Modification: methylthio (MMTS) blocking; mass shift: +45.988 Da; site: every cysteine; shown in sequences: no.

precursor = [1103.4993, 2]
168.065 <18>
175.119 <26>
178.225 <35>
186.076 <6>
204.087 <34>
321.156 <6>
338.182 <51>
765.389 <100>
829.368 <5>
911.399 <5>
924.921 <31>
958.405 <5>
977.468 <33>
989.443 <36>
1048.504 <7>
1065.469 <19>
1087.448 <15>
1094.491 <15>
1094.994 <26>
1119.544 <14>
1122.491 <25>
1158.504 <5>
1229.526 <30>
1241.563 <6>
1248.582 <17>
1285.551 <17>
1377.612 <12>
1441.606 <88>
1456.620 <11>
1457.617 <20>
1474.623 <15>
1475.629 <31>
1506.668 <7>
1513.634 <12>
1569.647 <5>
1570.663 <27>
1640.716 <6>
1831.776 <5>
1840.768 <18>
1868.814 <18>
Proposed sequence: VEEGREEEEAAPDGAVAEYR [99%]
Modifications: none | Molecular formula: C91H140N26O38 | Calculated mass: 2204.9822 Da | Mass error: +0.8 ppm | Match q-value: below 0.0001 | Organism: Mus musculus | Neutral mass: 2204.984 Da | Residues the ladder does not order: V1-E2, G4-E6, P12-D13, G14-E18
Peaks accounted for:
y7+	765.389
b13+	1441.606
y2+	338.182
y18++	989.443
y9+	977.468
y17++	924.921
b11+	1229.526
y1+	175.119
prec-NH3++	1094.994
b18+	1868.814
y12+	1248.582
b9+	1087.448
prec-H2O++	1094.491
y11+	1119.544
y10+	1048.504
y14+	1506.668
y2-NH3+	321.156
b7+	829.368
b8+	958.405
Likely co-fragmented peptide: NM[Oxidation]GGPYGGGNYGPGGSGGSGGYGGR (2+), giving y11+ 911.399, y13+ 1065.469, y14+ 1122.491, y15+ 1285.551, y17+ 1456.620, y18+ 1513.634, y19+ 1570.663

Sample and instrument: Source organism: Mus musculus. Experimental condition: strain: TSGFP trophoblast stem cell line; material: trophoblast stem cells; genotype: Tbl1x-3xFlag overexpression; treatment: PD0325901; dose: 3 µM; extract: anti-FLAG co-immunoprecipitation of nuclear extract, on-bead digest; method: Orbitrap Fusion Lumos. Enzyme: trypsin. MS2 fragmentation method: HCD.